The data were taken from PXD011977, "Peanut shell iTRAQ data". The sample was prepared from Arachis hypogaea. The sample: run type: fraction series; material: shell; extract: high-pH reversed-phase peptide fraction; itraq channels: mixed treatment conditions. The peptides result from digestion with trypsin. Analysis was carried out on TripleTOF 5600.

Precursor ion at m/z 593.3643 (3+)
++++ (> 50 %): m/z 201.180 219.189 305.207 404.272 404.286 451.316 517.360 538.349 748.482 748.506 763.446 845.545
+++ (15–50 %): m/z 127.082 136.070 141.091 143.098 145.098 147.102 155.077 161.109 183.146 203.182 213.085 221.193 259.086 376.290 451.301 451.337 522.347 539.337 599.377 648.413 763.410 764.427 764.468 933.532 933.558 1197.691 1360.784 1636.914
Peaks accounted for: [(763.446, "b4"), (517.360, "b2"), (451.316, "y1"), (404.286, "b1"), (845.545, "y5"), (748.482, "y4"), (538.349, "y2"), (648.413, "b3"), (933.532, "b6"), (376.290, "a1")]
Hits: {"[iTRAQ8plex]-VLMDIGPPLSK[iTRAQ8plex]": "confident"}
Elemental formula: C67[13C]14H140N18[15N]2O21S; Calculated mass: 1777.0633 Da; Precursor mass error: +4.4 ppm; Intensity explained: 36%; Bond coverage: 8 of 10; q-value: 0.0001; Protein match: Aminotransferase class I/classII large domain-containing protein (Ahy_A05g025185, A0A444Z767); Taxon: Arachis hypogaea; Observed mass: 1777.071 Da; Stretches of unproven order: I5-G6, P8-L9